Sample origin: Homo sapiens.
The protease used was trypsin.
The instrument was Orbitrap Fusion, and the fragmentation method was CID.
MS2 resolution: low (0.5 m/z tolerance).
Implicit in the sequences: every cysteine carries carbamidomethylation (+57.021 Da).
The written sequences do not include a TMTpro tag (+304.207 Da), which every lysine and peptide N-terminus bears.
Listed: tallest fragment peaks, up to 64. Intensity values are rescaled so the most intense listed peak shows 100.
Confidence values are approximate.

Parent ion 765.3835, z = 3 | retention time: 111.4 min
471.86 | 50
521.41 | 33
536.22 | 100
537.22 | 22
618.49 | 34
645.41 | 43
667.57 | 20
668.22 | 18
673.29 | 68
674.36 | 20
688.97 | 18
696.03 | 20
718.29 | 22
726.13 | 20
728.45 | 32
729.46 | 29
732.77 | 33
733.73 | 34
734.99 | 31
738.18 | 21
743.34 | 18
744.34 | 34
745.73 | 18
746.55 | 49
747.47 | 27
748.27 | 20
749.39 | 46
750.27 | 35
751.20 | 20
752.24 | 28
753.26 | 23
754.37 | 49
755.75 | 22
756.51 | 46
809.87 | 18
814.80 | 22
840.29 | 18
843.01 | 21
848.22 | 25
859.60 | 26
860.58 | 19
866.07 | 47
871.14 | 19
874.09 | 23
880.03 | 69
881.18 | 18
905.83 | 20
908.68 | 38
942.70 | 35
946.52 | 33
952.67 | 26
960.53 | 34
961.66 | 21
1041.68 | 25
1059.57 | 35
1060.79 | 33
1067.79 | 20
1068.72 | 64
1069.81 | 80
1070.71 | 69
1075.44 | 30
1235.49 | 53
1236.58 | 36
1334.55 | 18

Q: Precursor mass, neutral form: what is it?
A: 2293.129 Da [(m/z − 1.00728) × 3].

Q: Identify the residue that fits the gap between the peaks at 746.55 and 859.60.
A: The gap is 113.05, which matches leucine or isoleucine (L/I), residue mass 113.08.

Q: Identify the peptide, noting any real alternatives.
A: {"QVLTLTVCECLHGSGCR": "99%"}

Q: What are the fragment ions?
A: y5 536.22, y5 M+1 537.22, y10 2+ 618.49, b3 645.41, y11 2+ 668.22, y6 673.29, y6 M+1 674.36, y12 2+ 718.29, b4-H2O 728.45, b4 746.55, b4 M+1 747.47, b5 859.60, b12-H2O 2+ 871.14, b12 2+ 880.03, b13 2+ 908.68, y8 946.52, b6 960.53, b6 M+1 961.66, b7-H2O 1041.68, b7 1059.57, y9 1075.44, y10 1235.49, y10 M+1 1236.58, y11 1334.55

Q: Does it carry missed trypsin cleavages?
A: None were missed.

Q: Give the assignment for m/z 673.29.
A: The peak at m/z 673.29 comes from y6, that is, the last 6 residues (HGSGCR), charge 1+.

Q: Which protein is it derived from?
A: Desmoglein-2 (DSG2, Q14126), residues 584 to 600.